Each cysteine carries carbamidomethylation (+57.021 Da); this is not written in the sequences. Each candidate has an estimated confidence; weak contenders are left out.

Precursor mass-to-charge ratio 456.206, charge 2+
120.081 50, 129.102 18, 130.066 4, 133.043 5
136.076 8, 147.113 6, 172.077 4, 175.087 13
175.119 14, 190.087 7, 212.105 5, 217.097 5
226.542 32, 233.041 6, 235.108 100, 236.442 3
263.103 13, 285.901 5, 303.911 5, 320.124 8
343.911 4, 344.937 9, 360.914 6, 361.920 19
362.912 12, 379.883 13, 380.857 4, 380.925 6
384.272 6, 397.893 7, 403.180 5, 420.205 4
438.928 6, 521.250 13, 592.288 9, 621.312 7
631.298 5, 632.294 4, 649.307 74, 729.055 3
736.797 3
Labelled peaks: {"175.12": "y1 +R", "420.21": "y3 +NM", "521.25": "y4 +T", "592.29": "y5 +A", "649.31": "y6 +G", "263.10": "b2 +DF", "320.12": "b3 +G", "403.18": "y3-NH3", "631.30": "y6-H2O", "235.11": "a2", "120.08": "Imm-F"}
ID: DFGATNMR 0.99
PTMs: none
Theoretical neutral mass: 910.3967 Da
Backbone bonds with an ion: 5 of 7
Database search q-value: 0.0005
Stretches of unproven order: D1-F2, N6-M7

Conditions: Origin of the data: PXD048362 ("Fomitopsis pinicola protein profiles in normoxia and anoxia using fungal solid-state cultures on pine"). Origin (species): Fomitopsis pinicola. Shotgun proteomics compared the brown-rot fungus Fomitopsis pinicola grown in solid-state culture on pine wood under normoxia (air) and anoxia (nitrogen). The aim was to characterise the molecular changes, including wood-degrading enzymes, induced by each atmosphere. Cleaved with trypsin. Mass spectrometer used: Orbitrap Exploris 480.